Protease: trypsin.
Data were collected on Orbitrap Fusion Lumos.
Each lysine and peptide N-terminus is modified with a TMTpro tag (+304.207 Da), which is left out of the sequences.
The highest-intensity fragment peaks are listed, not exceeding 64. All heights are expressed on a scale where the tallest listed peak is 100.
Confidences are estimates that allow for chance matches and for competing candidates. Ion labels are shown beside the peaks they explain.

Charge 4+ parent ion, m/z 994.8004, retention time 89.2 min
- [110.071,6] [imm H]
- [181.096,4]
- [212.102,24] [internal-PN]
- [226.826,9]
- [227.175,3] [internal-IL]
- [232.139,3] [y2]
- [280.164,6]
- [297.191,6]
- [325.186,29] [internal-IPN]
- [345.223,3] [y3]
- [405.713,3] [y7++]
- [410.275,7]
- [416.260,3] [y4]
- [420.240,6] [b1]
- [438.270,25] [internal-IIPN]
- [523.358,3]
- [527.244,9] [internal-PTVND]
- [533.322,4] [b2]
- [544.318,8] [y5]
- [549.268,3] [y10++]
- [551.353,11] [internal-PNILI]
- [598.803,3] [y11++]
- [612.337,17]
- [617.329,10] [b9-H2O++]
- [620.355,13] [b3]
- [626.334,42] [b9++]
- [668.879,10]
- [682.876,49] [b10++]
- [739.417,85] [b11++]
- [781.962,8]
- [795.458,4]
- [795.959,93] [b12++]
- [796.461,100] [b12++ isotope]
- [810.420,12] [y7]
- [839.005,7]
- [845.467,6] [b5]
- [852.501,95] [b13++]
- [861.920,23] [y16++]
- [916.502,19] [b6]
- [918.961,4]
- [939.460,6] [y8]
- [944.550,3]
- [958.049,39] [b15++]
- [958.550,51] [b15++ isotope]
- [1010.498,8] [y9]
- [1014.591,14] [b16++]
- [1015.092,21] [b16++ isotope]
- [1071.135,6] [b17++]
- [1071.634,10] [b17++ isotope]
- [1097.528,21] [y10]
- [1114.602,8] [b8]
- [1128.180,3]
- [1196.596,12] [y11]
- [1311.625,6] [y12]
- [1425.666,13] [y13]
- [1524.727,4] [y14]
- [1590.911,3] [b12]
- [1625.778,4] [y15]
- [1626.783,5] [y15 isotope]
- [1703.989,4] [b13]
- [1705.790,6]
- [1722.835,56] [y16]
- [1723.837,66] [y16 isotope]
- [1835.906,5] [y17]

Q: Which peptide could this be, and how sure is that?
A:
1. DISPQAPTHILIIPNILIPTVNDVSAEHEQALGR (confident, 99%)

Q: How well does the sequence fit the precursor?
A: The calculated value is m/z 994.8011, and the resulting error is -0.7 ppm.

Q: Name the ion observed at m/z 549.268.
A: m/z 549.268 is assigned as y10++, that is, the last 10 residues (SAEHEQALGR), charge 2+.

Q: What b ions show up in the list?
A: b1, b2, b3, b5, b6, b8, b9, b10, b11, b12, b13, b15, b16 and b17.

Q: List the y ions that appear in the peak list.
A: y2, y3, y4, y5, y7, y8, y9, y10, y11, y12, y13, y14, y15, y16 and y17.